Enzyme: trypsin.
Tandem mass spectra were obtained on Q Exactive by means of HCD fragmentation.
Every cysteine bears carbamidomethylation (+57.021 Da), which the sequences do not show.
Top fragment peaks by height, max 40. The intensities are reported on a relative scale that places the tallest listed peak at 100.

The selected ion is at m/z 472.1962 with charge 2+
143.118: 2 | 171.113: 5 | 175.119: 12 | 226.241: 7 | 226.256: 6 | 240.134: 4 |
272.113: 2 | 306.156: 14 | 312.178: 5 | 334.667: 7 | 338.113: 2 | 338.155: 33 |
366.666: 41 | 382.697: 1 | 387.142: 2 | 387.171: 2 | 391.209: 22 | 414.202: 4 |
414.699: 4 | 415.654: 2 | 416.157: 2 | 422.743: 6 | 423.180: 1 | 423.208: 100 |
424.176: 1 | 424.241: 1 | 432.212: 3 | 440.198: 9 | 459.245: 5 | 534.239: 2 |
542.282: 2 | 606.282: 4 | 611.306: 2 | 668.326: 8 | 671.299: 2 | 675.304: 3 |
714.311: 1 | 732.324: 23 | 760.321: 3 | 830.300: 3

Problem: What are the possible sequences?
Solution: IGS[Phospho]M[Oxidation]FHR - 99%

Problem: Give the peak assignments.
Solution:
| m/z | ion |
|---|---|
| 175.12 | y1 |
| 312.18 | y2 |
| 459.25 | y3 |
| 606.28 | y4 |
| 387.14 | y5^2 |
| 830.30 | y6 |
| 415.65 | y6^2 |
| 171.11 | b2 |
| 338.11 | b3 |
| 542.28 | y4-CH4SO |
| 675.30 | y5-H3PO4 |
| 338.16 | y5-H3PO4^2 |
| 732.32 | y6-H3PO4 |
| 366.67 | y6-H3PO4^2 |
| 240.13 | b3-H3PO4 |
| 387.17 | b4-H3PO4 |
| 534.24 | b5-H3PO4 |
| 671.30 | b6-H3PO4 |
| 143.12 | a2 |
| 423.21 | parent-H3PO4^2 |
| 440.20 | parent-CH4SO^2 |

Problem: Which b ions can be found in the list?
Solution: b2 and b3.